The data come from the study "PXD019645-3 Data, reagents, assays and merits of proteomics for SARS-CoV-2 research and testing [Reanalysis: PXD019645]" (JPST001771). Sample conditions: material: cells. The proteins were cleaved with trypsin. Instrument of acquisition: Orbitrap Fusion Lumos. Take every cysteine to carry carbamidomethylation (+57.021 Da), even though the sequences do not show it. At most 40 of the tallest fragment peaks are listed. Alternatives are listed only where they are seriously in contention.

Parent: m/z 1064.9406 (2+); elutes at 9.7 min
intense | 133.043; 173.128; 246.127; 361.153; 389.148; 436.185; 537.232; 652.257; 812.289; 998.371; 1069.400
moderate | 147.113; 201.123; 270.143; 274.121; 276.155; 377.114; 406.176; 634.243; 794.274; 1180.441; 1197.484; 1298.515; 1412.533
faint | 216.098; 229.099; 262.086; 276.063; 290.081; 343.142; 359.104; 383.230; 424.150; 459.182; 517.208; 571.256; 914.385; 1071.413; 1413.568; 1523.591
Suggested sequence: SICLDQNTQAWCDTCEK (confident)
Molecular formula: C85H133N25O33S3
Bonds covered: 11 of 16
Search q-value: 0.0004
Residues the ladder does not order: S1-I2, L4-N7, T8-Q9
Ion assignments:
| m/z | ion |
|---|---|
| 812.289 | y6 |
| 998.371 | y7 |
| 133.043 | immonium C(cam) |
| 1069.400 | y8 |
| 361.153 | b3 |
| 537.232 | y4 |
| 389.148 | int CLD |
| 173.128 | a2 |
| 246.127 | int IC-CO |
| 652.257 | y5 |
| 436.185 | y3 |
| 1298.515 | y10 |
| 274.121 | int IC |
| 1180.441 | y9-NH3 |
| 201.123 | b2 |
| 794.274 | y6-H2O |
| 276.155 | y2 |
| 634.243 | y5-H2O |
| 377.114 | int CDT |
| 147.113 | y1 |
| 571.256 | b5-H2O |
| 517.208 | int CLDQ |
| 343.142 | b3-H2O |
| 290.081 | int CE |
| 262.086 | int TC |
| 459.182 | int DQNT |
| 216.098 | int NT |
| 276.063 | int CD |
| 359.104 | int CDT-H2O |
| 1523.591 | y12-NH3 |